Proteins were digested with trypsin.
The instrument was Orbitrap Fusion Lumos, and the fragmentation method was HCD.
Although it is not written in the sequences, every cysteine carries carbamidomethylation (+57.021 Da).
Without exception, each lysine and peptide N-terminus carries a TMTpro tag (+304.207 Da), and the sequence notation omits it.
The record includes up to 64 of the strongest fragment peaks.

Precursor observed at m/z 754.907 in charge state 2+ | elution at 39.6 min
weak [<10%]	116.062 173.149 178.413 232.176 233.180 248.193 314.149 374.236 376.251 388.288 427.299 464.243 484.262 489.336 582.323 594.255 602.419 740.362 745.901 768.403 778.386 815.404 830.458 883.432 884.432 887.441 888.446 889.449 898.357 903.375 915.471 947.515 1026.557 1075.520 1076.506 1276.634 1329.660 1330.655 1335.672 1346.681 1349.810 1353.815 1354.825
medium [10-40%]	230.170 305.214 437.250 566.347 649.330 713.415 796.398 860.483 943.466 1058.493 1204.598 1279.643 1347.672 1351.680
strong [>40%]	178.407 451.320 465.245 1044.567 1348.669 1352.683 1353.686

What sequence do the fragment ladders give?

The precursor, m/z 754.907 with charge state 2+, has neutral mass 1507.799 Da.

y ladder, starting at 19.018 for water plus a proton, read from the C-terminus:
y1 451.320: +432.302 = K(+304.21)
y2 566.347: +115.027 = D
y3 713.415: +147.068 = F
y4 860.483: +147.068 = F
y5 947.515: +87.032 = S
y6 1044.567: +97.052 = P
Between the last y ion and the whole peptide (MH+): 464.24 = C(+57.02) with the terminal +304.21

Series: b; read from: N-terminus; start: a proton (1.007):
b1 465.245: +464.238 = C(+57.02) with the terminal +304.21
b3 649.330: +184.085 = a gap that may be P + S (this step gives no order)
b4 796.398: +147.068 = F
b5 943.466: +147.068 = F
b6 1058.493: +115.027 = D
Beyond the last b ion, up to the whole peptide (MH+, less water): 432.30 = K(+304.21)

The peptide matched here is CPSFFDK; its mass is calculated as 1507.799 Da.

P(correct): 99%
Interpreted peaks: 305.214 cleaved tag, 437.250 a1, 451.320 y1, 465.245 b1, 566.347 y2, 594.255 int(PSFFD), 649.330 b3, 713.415 y3, 745.901 precursor-H2O++, 768.403 a4, 778.386 b4-H2O, 796.398 b4, 860.483 y4, 915.471 a5, 943.466 b5, 947.515 y5, 1026.557 y6-H2O, 1044.567 y6, 1058.493 b6